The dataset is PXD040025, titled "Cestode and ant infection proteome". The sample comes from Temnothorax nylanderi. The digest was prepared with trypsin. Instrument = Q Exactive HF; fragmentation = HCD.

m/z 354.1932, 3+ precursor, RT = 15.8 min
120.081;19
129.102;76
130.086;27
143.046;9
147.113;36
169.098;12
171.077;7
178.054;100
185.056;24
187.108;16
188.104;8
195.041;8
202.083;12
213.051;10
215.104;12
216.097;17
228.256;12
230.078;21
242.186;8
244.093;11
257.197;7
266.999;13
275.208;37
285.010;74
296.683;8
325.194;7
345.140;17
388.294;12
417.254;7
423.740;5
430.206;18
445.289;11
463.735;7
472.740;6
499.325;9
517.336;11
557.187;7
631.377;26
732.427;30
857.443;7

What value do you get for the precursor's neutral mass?
Multiplying (m/z − 1.00728) by 3 gives a neutral mass of 1059.558 Da.

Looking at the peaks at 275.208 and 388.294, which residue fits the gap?
Subtraction gives 113.086, which matches the residue mass of leucine or isoleucine (L/I) (113.084).

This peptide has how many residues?
Length: 9 residues.

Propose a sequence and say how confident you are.
  VDNTNEIKK | 0.99

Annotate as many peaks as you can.
* 147.113 = y1 +K
* 275.208 = y2 +K
* 388.294 = y3 +I
* 517.336 = y4 +E
* 631.377 = y5 +N
* 732.427 = y6 +T
* 423.740 = y7^2+ +N
* 215.104 = b2 +VD
* 129.102 = y1-18
* 130.086 = y1-17
* 257.197 = y2-18
* 499.325 = y4-18
* 472.740 = y8-17^2+
* 187.108 = a2
* 345.140 = internal TNE

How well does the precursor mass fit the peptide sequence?
Computed m/z 354.1926, giving +1.6 ppm error.

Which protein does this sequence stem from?
Apolipophorins (LOC112453878, A0A6J1PMU0, Temnothorax curvispinosus), residues 2712 to 2720; number of other genes with the same peptide: 1.

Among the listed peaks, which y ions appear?
y1, y2, y3, y4, y5, y6 and y7.

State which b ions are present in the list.
b2.